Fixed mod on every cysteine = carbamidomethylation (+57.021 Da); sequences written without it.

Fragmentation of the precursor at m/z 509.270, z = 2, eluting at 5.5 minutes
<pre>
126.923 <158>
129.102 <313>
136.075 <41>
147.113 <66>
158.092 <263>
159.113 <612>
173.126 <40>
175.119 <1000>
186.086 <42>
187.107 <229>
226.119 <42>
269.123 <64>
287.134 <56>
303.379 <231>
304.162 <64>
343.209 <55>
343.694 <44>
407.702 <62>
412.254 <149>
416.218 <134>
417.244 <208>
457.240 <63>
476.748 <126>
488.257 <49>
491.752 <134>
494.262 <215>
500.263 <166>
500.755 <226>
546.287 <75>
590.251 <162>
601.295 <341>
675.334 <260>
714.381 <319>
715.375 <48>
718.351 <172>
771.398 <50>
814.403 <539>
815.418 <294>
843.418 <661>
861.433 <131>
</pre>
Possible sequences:
1. SVREEIER: almost certain, 99%
Elemental formula: C41H72N14O16; Calculated mass: 1016.5251 Da; Backbone bonds with an ion: 6 of 7; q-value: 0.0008; Neutral mass: 1016.525 Da
Peaks accounted for: y1-NH3 (158.092); a2 (159.113); y1 (175.119); b2 (187.107); y2-NH3 (287.134); y2 (304.162); b3 (343.209); y6-NH3++ (407.702); y6++ (416.218); y3 (417.244); y7-NH3++ (457.240); precursor-H2O++ (500.263); precursor-NH3++ (500.755); y4 (546.287); b5 (601.295); y5 (675.334); b6 (714.381); y6-NH3 (814.403); b7 (843.418)

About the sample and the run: The proteins underwent trypsin digestion. Acquired with HCD fragmentation.